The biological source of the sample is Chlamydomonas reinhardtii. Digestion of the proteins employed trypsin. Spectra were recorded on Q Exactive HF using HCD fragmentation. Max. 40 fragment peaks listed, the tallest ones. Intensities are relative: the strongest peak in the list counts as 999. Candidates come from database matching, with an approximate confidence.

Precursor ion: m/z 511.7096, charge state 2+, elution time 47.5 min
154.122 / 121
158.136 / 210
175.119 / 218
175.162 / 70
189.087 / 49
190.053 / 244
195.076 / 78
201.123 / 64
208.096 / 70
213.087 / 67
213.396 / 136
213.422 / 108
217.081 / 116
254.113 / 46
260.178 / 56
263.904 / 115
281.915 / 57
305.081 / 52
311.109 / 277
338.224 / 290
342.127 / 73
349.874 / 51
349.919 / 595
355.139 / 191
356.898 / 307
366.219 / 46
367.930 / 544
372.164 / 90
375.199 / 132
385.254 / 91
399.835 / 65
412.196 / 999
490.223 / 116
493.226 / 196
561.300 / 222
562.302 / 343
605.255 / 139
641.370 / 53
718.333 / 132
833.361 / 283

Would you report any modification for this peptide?
Yes, the peptide carries acetylation on the N-terminus and oxidation on M1.

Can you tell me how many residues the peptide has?
Its length is 8 residues.

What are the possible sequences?
(+42.01)-M(+15.99)DLDDAER [0.99]

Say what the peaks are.
m/z 175.119: y1 +R
m/z 375.199: y3 +AE
m/z 490.223: y4 +D
m/z 605.255: y5 +D
m/z 718.333: y6 +L
m/z 833.361: y7 +D
m/z 190.053: b1 +(+42.01)-M(+15.99)
m/z 305.081: b2 +D

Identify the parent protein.
DUF726 domain-containing protein (CHLRE_16g686050v5, A0A2K3CUQ1), residues 1 to 8.

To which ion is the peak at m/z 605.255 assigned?
Ion: y5. m/z: 605.255. Corresponds to the last 5 residues (DDAER), charge 1+.

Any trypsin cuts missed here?
Missed cleavages: none.

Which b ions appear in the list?
b1 and b2.